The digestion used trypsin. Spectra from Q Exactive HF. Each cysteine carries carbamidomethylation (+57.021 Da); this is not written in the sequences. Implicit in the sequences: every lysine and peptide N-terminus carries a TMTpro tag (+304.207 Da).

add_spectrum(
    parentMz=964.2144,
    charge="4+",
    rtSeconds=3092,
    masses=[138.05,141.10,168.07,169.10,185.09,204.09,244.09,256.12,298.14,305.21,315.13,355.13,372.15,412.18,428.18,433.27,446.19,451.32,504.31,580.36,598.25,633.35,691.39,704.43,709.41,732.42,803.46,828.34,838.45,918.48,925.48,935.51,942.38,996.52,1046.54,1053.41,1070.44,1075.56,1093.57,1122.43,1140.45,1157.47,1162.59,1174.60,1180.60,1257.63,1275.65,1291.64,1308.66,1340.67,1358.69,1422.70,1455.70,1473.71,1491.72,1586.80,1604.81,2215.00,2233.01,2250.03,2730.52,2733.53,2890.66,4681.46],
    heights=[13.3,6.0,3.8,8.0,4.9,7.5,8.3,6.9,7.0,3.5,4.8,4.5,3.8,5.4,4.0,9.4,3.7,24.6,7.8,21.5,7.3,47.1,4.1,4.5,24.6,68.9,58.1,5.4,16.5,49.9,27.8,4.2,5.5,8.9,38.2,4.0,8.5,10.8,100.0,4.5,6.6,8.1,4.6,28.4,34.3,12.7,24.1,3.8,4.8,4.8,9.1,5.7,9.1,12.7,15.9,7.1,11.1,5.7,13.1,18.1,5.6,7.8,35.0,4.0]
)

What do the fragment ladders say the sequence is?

The 4+ precursor at m/z 964.2144 corresponds to a neutral mass of 3852.828 Da.

y ladder from the C-terminus, baseline water + proton = 19.018:
y1 451.32: +432.30 = K(+304.21)
y2 580.36: +129.04 = E
y3 709.41: +129.05 = E
y4 838.45: +129.04 = E
y5 925.48: +87.03 = S
y6 996.52: +71.04 = A
y7 1093.57: +97.05 = P
y8 1180.60: +87.03 = S
y9 1308.66: +128.06 = Q
y10 1422.70: +114.04 = N
y ion 2250.03: +827.33 = a gap of unknown composition
Whole peptide (MH+) minus the last y ion: 1603.81 = a gap of unknown composition

Beginning at a proton (1.007), read the b ions from the N-terminus:
b1 433.27: +432.26 = Q with the terminal +304.21
b2 504.31: +71.04 = A
b3 633.35: +129.04 = E
b4 732.42: +99.07 = V
b5 803.46: +71.04 = A
b6 918.48: +115.02 = D
b7 1046.54: +128.06 = Q
b8 1174.60: +128.06 = Q
b9 1275.65: +101.05 = T
b11 1491.72: +216.07 = a gap, perhaps D + T, or E + S
b12 1604.81: +113.09 = L/I

Result: QAEVADQQT<gap 216.07>L<gap 827.33>NQSPASEEEK, incomplete where a mass is shown. L stands for leucine or isoleucine, which have the same mass.

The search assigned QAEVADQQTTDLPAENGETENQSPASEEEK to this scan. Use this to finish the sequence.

The gap of 216.07 is TD, calculated 216.075.
The gap of 827.33 is PAENGETE, calculated 827.330.
The peptide's calculated mass is 3852.827 Da.

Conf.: 0.99
Peak annotations:
  1093.57 y7
  732.42 b4
  803.46 b5
  918.48 b6
  633.35 b3
  1046.54 b7
  1180.60 y8
  1174.60 b8
  925.48 y5
  451.32 y1
  709.41 y3
  1275.65 b9
  580.36 y2
  2250.03 y18
  838.45 y4
  1491.72 b11
  2233.01 y18-NH3
  1257.63 b9-H2O
  1473.71 b11-H2O
  1604.81 b12
  1075.56 y7-H2O
  433.27 b1
  1358.69 b10-H2O
  996.52 y6
  244.09 internal DQ
  169.10 internal PA
  504.31 b2
  598.25 internal PAENGE
  1586.80 b12-H2O
  298.14 internal PAE
  141.10 internal PA-CO
  1422.70 y10
  412.18 internal PAEN
  185.09 internal SP
  315.13 internal ADQ
  1308.66 y9
  1162.59 y8-H2O
  704.43 a4
  691.39 y3-H2O
  372.15 internal DQQ
  1291.64 y9-NH3
  446.19 internal QTTD
  305.21 tag ion